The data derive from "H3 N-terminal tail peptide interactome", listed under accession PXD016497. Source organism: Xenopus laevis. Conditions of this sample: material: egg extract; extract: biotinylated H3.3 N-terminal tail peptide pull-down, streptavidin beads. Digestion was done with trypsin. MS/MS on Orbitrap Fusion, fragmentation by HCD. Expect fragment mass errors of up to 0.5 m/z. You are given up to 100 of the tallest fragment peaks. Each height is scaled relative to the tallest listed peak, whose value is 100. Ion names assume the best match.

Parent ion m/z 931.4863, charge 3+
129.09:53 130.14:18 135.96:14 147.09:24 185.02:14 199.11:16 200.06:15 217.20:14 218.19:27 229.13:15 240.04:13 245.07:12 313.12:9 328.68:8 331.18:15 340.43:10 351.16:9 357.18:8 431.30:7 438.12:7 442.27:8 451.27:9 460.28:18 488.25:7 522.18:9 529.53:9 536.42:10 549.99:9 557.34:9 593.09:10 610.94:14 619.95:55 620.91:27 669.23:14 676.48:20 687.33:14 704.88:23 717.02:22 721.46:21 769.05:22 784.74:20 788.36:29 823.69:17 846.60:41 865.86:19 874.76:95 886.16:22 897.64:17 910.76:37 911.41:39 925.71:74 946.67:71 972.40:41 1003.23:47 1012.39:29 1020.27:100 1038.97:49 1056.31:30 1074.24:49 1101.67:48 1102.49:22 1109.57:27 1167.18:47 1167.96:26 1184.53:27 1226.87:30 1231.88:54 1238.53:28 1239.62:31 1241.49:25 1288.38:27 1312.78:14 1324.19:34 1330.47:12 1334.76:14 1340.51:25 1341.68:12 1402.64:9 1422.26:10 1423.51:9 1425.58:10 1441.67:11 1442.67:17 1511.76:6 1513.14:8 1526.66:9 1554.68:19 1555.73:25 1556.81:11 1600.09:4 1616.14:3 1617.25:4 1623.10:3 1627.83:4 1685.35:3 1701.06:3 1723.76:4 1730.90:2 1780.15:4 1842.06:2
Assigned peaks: {"y_1-H2O": 129.09, "y_1": 147.09, "b_2": 199.11, "y_2": 218.19, "y_3-H2O": 313.12, "y_3": 331.18, "y_4-H2O": 442.27, "y_9++": 451.27, "y_4": 460.28, "b_5": 488.25, "b_11++ or y_5-H2O": 557.34, "b_12++": 593.09, "y_12++": 619.95, "b_20+++": 669.23, "y_13++": 676.48, "b_15++": 721.46, "b_16-H2O++ or y_23+++": 769.05, "y_8": 788.36, "b_17++": 846.60, "b_18++": 911.41, "b_19++": 946.67, "y_10": 972.40, "b_20++": 1003.23, "b_21++": 1038.97, "b_10": 1056.31, "b_22++": 1074.24, "y_11": 1101.67, "y_11 M+1": 1102.49, "b_23++": 1109.57, "b_24++": 1167.18, "b_12": 1184.53, "b_25++": 1231.88, "y_12": 1238.53, "b_13": 1241.49, "b_26++": 1288.38, "b_14": 1340.51, "b_14 M+1": 1341.68, "b_15": 1441.67, "b_16": 1554.68}
Plausible peptides: {"[Gln->pyro-Glu]-QSSSDRVTVIGAGVTLHEALAAADELAK": "confident"}
Mods: cyclisation to pyroglutamate on the N-terminus; Theoretical neutral mass: 2791.4352 Da; Precursor error: +0.7 ppm; Intensity explained: 52%; Bonds covered: 19 of 27; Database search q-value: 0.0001; Protein: transketolase (tktl2.L, Q9I8J7); Protein positions: 500-527; Organism: Xenopus laevis